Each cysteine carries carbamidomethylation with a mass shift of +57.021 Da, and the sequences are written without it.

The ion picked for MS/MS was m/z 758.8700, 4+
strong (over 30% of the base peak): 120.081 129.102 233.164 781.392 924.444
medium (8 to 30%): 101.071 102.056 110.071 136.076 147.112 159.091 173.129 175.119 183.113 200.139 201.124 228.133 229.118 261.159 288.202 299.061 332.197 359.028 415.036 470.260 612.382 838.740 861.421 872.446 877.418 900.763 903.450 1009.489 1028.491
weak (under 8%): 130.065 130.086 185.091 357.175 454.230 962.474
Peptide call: FLAADGDPARPDGSWTFAQRPTEQELR at M+1
Confidence: 0.90
Alternative assignments: none
Modifications: none | Explained intensity: 58% | Bonds covered: 9 of 26 | Protein: Activator of basal transcription 1 (ABT1, Q9ULW3) | Protein's organism: Homo sapiens | Neutral mass: 3031.451 Da (M+1 peak)
Assignments: 101.071 is imm Q, 102.056 is imm E, 120.081 is imm F, 159.091 is imm W, 175.119 is y1+, 233.164 is a2+, 261.159 is b2+, 288.202 is y2+, 332.197 is b3+, 781.392 is y20+++, 838.740 is y22+++, 872.446 is y7+, 900.763 is y24+++, 903.450 is y15++, 924.444 is y25+++, 1009.489 is y17++

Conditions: Sample source (organism): Homo sapiens. The sample: material: peripheral blood mononuclear cells; treatment: inflammatory stimulation plus dexamethasone; extract: cytoplasmic proteins. The sample was digested using trypsin. Ions fragmented via HCD.